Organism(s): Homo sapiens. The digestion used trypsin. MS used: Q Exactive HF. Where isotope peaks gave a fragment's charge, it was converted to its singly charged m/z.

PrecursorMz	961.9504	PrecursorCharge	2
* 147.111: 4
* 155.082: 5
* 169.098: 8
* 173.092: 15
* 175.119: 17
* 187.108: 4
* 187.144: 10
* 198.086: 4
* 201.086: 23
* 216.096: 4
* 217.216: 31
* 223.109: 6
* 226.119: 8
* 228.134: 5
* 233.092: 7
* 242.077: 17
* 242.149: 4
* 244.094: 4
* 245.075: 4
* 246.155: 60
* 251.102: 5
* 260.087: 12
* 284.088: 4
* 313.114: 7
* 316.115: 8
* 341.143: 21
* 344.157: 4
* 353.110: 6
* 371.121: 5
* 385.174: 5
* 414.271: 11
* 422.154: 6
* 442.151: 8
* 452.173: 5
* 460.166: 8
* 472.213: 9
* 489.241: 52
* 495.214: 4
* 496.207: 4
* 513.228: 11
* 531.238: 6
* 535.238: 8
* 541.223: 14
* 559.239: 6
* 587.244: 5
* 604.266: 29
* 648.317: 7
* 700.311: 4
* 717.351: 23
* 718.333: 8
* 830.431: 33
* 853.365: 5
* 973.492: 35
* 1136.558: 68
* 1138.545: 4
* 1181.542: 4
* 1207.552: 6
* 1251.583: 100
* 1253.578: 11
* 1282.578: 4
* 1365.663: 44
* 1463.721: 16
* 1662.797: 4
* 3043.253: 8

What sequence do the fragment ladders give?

The precursor has m/z 961.9504 and charge 2+, which gives a neutral mass of 1921.886 Da.

The y ladder begins at 19.018 (water plus a proton) and is read from the C-terminus:
y1 175.119: +156.101 = R
y2 246.155: +71.036 = A
y4 489.241: +243.086 = a gap that may be D + Q, or E + N, or G + W (this step gives no order)
y5 604.266: +115.025 = D
y6 717.351: +113.085 = L/I
y7 830.431: +113.080 = L/I
y8 973.492: +143.061 = E(+14.02)
y9 1136.558: +163.066 = Y
y10 1251.583: +115.025 = D
y12 1463.721: +212.138 = a gap that may be L/I + V (this step gives no order)
Delta mass, final y ion to intact peptide (MH+): 459.17 = a gap that this step does not resolve

b series, read from the N-terminus, beginning at a proton (1.007):
b2 201.086: +200.079 = a gap that may be A + E, or C + P (this step gives no order)
b3 316.115: +115.029 = D
b5 460.166: +144.051 = a gap that may be G + S (this step gives no order)
b6 559.239: +99.073 = V

From b 559.239, y 1251.583 and the neutral mass: 113.08 = L/I

Partial sequence: <200.079>D<144.051>VLDYE[Methyl]LLD<243.086>AR. Each L may be isoleucine.

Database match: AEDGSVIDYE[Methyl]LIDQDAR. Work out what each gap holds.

200.079 = AE (calculated 200.080)
144.051 = GS (calculated 144.053)
243.086 = QD (calculated 243.086)
Peptide mass: 1921.891 Da (calculated).

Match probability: 90%
Marked peaks: 169.098 [int(SV-H2O)]; 173.092 [a2]; 175.119 [y1]; 187.108 [int(SV)]; 201.086 [b2]; 216.096 [int(DQ-CO)]; 242.077 [int(DGS-H2O)]; 244.094 [int(DQ)]; 245.075 [int(ED)]; 246.155 [y2]; 260.087 [int(DGS)]; 316.115 [b3]; 344.157 [y3-NH3]; 422.154 [int(DYE[Methyl])]; 442.151 [b5-H2O]; 460.166 [b5]; 472.213 [y4-NH3]; 489.241 [y4]; 531.238 [a6]; 535.238 [int(IDYE[Methyl])]; 541.223 [b6-H2O]; 559.239 [b6]; 587.244 [y5-NH3]; 604.266 [y5]; 717.351 [y6]; 830.431 [y7]; 973.492 [y8]; 1136.558 [y9]; 1251.583 [y10]; 1463.721 [y12]